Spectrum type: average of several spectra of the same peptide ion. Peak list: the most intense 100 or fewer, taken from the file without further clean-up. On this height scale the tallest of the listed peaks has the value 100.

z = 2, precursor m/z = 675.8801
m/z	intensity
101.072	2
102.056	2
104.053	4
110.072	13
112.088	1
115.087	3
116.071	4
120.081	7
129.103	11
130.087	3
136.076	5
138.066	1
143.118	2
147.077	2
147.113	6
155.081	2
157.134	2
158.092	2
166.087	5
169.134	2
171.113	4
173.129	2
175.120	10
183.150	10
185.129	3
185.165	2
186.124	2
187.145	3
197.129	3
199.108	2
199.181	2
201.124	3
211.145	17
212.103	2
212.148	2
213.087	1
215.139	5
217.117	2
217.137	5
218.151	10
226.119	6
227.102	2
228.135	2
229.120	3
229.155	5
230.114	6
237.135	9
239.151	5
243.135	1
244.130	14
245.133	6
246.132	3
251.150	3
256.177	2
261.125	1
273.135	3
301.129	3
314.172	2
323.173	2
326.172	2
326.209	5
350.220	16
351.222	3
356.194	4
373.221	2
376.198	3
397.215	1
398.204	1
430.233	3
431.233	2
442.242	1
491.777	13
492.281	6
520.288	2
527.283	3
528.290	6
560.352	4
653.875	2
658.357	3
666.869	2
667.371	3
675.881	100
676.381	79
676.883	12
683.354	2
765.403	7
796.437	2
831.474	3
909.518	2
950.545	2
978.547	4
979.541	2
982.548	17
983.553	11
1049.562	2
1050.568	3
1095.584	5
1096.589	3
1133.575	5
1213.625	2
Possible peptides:
1. VRGELLYFPTR | confident
Molecular formula: C63H99N17O16; Share of listed intensity explained: 44%; Bond coverage: 7 of 10; Residues the ladder does not order: V1-R2, G3-E4, P9-T10
Peaks accounted for: 675.881: parent++ | 676.381: parent++ iso1 | 676.883: parent++ iso2 | 175.120: y1 | 120.081: imm F | 136.076: imm Y | 1095.584: y9 | 239.151: b2-NH3 | 356.194: y3-NH3 | 978.547: b8 | 667.371: parent-NH3++ | 1096.589: y9 iso1 | 831.474: b7 | 683.354: y5 | 373.221: y3 | 950.545: a8 | 256.177: b2 | 796.437: y6 | 666.869: parent-H2O++ | 979.541: b8 iso1 | 909.518: y7 | 520.288: y4 | 102.056: imm E | 158.092: y1-NH3 | 442.242: b4 | 112.088: imm R-NH3

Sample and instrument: The sample was obtained from Escherichia coli. The data were collected using HCD fragmentation.